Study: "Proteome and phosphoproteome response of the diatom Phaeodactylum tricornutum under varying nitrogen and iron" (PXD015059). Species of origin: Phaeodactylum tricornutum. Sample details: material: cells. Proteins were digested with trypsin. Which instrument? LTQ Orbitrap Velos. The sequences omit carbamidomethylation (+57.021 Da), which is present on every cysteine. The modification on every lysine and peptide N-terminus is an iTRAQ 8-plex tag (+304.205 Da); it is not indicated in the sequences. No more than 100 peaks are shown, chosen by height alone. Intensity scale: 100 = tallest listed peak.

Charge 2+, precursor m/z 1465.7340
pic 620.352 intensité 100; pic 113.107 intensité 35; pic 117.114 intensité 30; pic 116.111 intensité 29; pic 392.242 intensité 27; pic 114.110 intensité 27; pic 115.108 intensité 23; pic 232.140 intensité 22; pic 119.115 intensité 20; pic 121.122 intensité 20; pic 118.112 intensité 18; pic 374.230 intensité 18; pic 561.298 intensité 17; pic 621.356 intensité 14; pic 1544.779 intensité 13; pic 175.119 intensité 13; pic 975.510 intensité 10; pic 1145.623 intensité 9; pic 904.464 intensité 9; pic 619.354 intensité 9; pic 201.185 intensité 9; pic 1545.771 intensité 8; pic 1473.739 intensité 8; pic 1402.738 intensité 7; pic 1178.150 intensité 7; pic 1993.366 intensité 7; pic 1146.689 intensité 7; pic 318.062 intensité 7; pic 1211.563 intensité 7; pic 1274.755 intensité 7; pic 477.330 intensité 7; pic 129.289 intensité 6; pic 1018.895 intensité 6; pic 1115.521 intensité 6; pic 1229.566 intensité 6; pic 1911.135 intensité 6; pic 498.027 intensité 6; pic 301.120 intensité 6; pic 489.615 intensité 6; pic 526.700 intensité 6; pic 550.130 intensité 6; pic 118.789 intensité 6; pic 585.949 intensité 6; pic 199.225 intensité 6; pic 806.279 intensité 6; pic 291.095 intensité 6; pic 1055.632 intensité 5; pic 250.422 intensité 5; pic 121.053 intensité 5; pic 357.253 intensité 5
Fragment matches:
175.119: y1 +R
232.140: y2 +G
561.298: y5 +SIE
904.464: y8 +LTE
975.510: y9 +A
1145.623: y11 +AV
1402.738: y13 +QE
1473.739: y14 +A
1544.779: y15 +A
392.242: b1 +S
620.352: b3 +LD
477.330: a2
113.107: reporter ion
114.110: reporter ion
115.108: reporter ion
116.111: reporter ion
117.114: reporter ion
118.112: reporter ion
119.115: reporter ion
121.122: reporter ion
621.356: b3 isotope
1545.771: y15 isotope
Putative peptide: SLDPYTEFEAAQEAVALTESIEGR (confidence 90%)
Monoisotopic mass: 2929.4500 Da | Mass error: +1.2 ppm | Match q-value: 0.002 | Protein: C-terminal processing peptidase (PHATRDRAFT_49652, B7GBC3) | Protein positions: 249-272 | Precursor neutral mass: 2929.453 Da | Order taken from the database: L2-D3, P4-E9, Q12-E13, A14-V15, L17-E19, S20-E22